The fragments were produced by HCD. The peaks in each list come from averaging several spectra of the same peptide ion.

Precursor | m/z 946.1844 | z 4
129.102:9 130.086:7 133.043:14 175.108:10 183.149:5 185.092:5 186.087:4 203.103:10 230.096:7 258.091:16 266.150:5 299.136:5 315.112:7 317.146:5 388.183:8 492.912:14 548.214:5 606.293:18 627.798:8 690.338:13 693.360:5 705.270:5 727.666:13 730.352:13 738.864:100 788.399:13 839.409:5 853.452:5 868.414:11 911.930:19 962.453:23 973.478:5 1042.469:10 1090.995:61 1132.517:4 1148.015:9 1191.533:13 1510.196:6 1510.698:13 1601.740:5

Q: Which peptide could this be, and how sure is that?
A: TTNAC(cam)SKPIGPC(cam)LSNPC(cam)TSC(cam)VPPAPC(cam)TPC(cam)APRPR
Confidence: 99%
Runners-up: n/a

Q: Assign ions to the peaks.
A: 738.864 [y13 2+], 1090.995 [y19 2+], 962.453 [y17 2+], 911.930 [y16 2+], 606.293 [y10 2+], 258.091 [int. PC(cam)], 492.912 [y13 3+], 133.043 [immonium C(cam)], 1510.698 [y27 2+ 13C], 727.666 [y19 3+], 788.399 [y14 2+], 690.338 [y12 2+], 730.352 [y13-NH3 2+], 1191.533 [y21 2+], 868.414 [y15 2+], 175.108 [a2], 1042.469 [y18 2+], 203.103 [b2], 1148.015 [y20 2+], 388.183 [b4], 230.096 [int. PC(cam)-CO], 315.112 [int. GPC(cam)], 1510.196 [y27 2+], 317.146 [b3], 973.478 [b9], 1601.740 [b15], 299.136 [b3-H2O], 266.150 [int. PPA], 705.270 [int. PC(cam)TSC(cam)V], 185.092 [b2-H2O], 853.452 [y7], 548.214 [b5], 186.087 [int. NA]

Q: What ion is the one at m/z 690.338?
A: For m/z 690.338, the assignment is y12 2+: the last 12 residues (PAPCTPCAPRPR), charge 2+.

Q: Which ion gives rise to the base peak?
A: m/z 738.864 is assigned as y13 2+, that is, the last 13 residues (PPAPCTPCAPRPR), charge 2+.

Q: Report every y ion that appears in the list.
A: y7, y10, y12, y13, y14, y15, y16, y17, y18, y19, y20, y21 and y27.

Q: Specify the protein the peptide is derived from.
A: Keratin, type I cuticular Ha1 (KRT31, Q15323), residues 374 to 407.